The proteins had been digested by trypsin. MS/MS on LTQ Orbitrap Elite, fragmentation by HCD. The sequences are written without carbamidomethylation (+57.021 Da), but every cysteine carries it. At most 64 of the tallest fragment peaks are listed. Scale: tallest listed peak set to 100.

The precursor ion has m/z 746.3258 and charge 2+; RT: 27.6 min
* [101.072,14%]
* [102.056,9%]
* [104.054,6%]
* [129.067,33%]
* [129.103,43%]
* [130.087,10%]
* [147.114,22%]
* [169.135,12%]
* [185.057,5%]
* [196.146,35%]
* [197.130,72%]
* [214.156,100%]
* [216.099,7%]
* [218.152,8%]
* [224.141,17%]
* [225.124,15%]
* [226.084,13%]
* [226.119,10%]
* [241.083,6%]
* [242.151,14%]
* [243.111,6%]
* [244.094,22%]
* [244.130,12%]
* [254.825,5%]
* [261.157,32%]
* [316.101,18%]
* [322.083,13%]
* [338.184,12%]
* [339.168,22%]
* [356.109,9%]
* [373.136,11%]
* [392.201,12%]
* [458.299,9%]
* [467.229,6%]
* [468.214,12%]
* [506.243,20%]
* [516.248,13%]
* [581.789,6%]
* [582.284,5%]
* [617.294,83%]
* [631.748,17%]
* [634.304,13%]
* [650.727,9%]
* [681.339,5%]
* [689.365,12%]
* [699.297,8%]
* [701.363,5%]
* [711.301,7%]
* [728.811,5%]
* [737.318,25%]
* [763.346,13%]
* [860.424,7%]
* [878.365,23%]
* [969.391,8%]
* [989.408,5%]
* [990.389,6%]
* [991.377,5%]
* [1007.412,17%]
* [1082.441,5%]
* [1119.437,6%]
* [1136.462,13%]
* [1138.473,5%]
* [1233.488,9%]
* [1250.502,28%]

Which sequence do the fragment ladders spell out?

Charge 2+ and m/z 746.3258 put the neutral mass of the precursor at 1490.637 Da.

Starting from water plus a proton (19.018), the y series reads from the C-terminus:
y1 147.114: +128.096 = K
y2 261.157: +114.043 = N
y3 392.201: +131.044 = M
y4 506.243: +114.042 = N
y5 634.304: +128.061 = Q
y6 763.346: +129.042 = E
y7 878.365: +115.019 = D
y8 1007.412: +129.047 = E
y9 1136.462: +129.050 = E
y10 1250.502: +114.040 = N
Step from the last y ion to MH+: 241.14 = possibly L/I + Q (order not shown)

These singly charged ions give only part of the sequence: {241.14}NEEDEQNMNK.

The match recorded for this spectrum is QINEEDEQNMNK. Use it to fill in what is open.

241.14 = QI (calculated 241.143)
Its calculated mass is 1490.631 Da, and the precursor gives 1490.637.

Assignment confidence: 99%
Marked peaks: y1 147.114 | y2 261.157 | y3 392.201 | y4 506.243 | y5 634.304 | y6 763.346 | y7 878.365 | y8 1007.412 | y9 1136.462 | y10 1250.502 | b2 242.151 | y1-H2O 129.103 | y1-NH3 130.087 | y2-NH3 244.130 | y8-H2O 989.408 | y8-NH3 990.389 | y9-NH3 1119.437 | y10-NH3 1233.488 | b2-H2O 224.141 | b2-NH3 225.124 | b3-H2O 338.184 | b3-NH3 339.168 | b4-H2O 467.229 | b4-NH3 468.214 | b6-H2O 711.301 | b8-NH3 969.391 | b9-H2O 1082.441 | a1 101.072 | a2 214.156 | precursor-H2O^2 737.318 | internal NE-CO 216.099 | internal NE-H2O 226.084 | internal QN 243.111 | internal NE 244.094 | internal NEE 373.136 | immonium E 102.056 | immonium M 104.054